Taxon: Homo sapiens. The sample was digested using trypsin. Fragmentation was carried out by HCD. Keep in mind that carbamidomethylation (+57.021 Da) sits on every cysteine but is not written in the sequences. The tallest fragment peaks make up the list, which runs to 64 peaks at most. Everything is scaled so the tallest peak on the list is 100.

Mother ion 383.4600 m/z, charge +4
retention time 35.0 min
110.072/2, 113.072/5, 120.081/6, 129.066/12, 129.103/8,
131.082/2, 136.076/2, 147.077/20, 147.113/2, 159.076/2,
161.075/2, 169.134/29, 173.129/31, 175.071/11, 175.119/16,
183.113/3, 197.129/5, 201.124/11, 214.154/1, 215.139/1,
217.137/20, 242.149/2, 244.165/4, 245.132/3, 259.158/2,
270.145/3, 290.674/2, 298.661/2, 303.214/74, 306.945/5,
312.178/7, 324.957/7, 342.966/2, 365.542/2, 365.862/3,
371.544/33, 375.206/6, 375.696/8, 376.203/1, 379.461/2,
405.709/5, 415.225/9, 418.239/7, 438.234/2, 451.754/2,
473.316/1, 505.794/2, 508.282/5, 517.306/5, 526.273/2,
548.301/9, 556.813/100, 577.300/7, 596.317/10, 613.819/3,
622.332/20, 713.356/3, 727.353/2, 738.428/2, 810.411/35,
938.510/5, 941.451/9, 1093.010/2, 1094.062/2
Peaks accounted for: 175.12 is y1 +R, 303.21 is y2 +K, 418.24 is y3 +D, 517.31 is y4 +V, 259.16 is y4^2+, 508.28 is y8^2+, 556.81 is y9^2+ +P, 371.54 is y9^3+, 622.33 is y10^2+ +M, 415.23 is y10^3+, 175.07 is b2 +SS, 548.30 is y9-NH3^2+, 613.82 is y10-NH3^2+, 270.15 is b3-H2O, 147.08 is a2, 173.13 is int SL-CO, 183.11 is int SL-H2O, 201.12 is int SL, 217.14 is int LM-CO, 245.13 is int LM, 596.32 is int PLRND
Peptide: SSLMPLRNDVDKR (good)
Modifications: none; Molecular formula: C63H111N21O21S; Calculated monoisotopic mass: 1529.7984 Da; Precursor mass error: +8.1 ppm; Intensity explained: 65%; Backbone bonds with an ion: 8 of 12; Taxon: Homo sapiens; Precursor neutral mass: 1529.811 Da; Order not shown by the fragments: L6-D9